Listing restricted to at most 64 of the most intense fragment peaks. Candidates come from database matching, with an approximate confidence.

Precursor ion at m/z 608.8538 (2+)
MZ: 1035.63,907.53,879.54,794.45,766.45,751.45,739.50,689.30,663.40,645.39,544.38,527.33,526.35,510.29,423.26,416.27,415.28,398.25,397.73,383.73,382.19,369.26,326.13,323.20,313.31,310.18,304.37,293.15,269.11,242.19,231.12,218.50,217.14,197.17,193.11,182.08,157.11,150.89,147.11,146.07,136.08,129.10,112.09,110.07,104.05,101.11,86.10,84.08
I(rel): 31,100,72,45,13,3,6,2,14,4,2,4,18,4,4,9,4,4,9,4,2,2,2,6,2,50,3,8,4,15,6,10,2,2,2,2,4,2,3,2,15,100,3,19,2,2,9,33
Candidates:
1. RQIKHMIKY (confidence 0.99)
Modifications: none
Elemental formula: C55H93N17O12S
Mass error: +1.7 ppm
Share of listed intensity explained: 73%
Cleavages seen: 6 of 8
From protein: Protein RER1 (RER1, O15258)
Location: 164-172
Protein's organism: Homo sapiens
Observed mass: 1215.693 Da
Residues the ladder does not order: R1-I3
Fragment annotation: Imm-K-NH3 = 84.08; Imm-L/I = 86.10; Imm-K = 101.11; Imm-M = 104.05; Imm-H = 110.07; Imm-R-NH3 = 112.09; Imm-Y = 136.08; y1 = 182.08; internal IK = 242.19; internal HM = 269.11; y2-NH3 = 293.15; y2 = 310.18; b5-H2O++ = 323.20; b6++ = 397.73; b3 = 398.25; y3 = 423.26; internal IKHM = 510.29; b4 = 526.35; b5-H2O = 645.39; b5 = 663.40; a6 = 766.45; b6 = 794.45; a7 = 879.54; b7 = 907.53; b8 = 1035.63

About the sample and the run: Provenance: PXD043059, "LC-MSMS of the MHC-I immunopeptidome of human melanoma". The sample was taken from Homo sapiens. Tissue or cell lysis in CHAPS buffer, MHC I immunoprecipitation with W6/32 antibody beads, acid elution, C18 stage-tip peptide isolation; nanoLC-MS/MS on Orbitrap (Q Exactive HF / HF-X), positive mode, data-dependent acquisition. Sample conditions: extract: MHC class I immunoprecipitated peptides. No protease was added before measurement.